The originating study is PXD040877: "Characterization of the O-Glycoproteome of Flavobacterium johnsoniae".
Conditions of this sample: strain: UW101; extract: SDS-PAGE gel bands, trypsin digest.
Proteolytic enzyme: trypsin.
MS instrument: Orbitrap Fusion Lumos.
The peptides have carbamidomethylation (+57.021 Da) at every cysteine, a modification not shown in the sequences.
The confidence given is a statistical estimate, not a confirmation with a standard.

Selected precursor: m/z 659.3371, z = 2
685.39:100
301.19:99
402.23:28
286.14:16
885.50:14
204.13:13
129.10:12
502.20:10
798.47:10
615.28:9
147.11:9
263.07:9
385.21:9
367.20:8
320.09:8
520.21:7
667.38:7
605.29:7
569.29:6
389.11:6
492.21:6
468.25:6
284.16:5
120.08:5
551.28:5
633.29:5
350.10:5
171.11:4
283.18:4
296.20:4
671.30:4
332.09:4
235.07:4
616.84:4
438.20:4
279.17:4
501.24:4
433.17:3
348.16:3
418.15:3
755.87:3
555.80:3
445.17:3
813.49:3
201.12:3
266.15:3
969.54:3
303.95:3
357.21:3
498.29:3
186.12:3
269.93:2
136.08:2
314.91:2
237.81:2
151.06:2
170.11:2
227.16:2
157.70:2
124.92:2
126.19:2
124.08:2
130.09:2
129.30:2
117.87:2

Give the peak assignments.
- y1-H2O, 129.10
- y1-NH3, 130.09
- y1, 147.11
- b2, 171.11
- y2-H2O, 186.12
- int SL, 201.12
- y2, 204.13
- int M[Oxidation]S, 235.07
- int DM[Oxidation], 263.07
- y3-H2O, 283.18
- y3-NH3, 284.16
- b3, 286.14
- y3, 301.19
- int GDM[Oxidation], 320.09
- int DM[Oxidation]S-H2O, 332.09
- int M[Oxidation]SL, 348.16
- int DM[Oxidation]S, 350.10
- y4-NH3, 385.21
- y4, 402.23
- b4, 433.17
- a5, 492.21
- b5-H2O, 502.20
- b5, 520.21
- b6-CH4SO, 569.29
- a6, 605.29
- b6-H2O, 615.28
- b6, 633.29
- y7-H2O, 667.38
- y7, 685.39
- y8, 798.47
- y9, 885.50

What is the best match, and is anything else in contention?
LGDM[Oxidation]SLPSVTPGK
Certainty: firm

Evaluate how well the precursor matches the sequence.
That is an error of -3.8 ppm, since the calculated m/z is 659.3396.

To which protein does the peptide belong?
Glutamate dehydrogenase (Fjoh_0709, A5FM17), residues 168 to 180.

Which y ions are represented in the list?
y1, y2, y3, y4, y7, y8 and y9.